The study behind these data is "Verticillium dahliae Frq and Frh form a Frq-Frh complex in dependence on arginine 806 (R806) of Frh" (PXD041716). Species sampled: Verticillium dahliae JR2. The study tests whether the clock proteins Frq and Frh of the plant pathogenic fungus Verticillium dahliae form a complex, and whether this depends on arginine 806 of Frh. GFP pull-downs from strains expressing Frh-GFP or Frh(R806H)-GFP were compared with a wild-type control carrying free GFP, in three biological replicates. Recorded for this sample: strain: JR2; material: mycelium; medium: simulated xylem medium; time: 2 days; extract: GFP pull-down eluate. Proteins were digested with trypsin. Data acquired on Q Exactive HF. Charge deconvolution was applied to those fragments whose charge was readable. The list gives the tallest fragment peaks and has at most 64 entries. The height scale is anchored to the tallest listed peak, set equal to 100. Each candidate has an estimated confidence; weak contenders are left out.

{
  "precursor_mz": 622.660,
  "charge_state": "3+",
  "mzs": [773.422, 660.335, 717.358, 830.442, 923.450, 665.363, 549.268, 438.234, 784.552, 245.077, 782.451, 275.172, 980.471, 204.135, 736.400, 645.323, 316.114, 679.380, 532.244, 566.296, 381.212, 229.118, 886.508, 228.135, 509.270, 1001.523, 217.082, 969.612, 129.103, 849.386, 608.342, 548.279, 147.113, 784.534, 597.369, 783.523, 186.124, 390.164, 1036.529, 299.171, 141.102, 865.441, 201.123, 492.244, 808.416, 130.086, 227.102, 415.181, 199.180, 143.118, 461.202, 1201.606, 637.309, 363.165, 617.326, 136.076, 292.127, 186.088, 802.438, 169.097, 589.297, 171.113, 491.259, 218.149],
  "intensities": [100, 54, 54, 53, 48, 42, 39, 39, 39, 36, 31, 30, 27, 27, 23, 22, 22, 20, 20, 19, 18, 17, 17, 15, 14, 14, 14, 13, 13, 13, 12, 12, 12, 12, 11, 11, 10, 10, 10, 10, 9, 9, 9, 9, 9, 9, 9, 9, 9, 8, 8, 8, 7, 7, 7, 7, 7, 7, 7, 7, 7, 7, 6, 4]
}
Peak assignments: -
Sequences that fit: unassigned
Precursor neutral mass: 1864.958 Da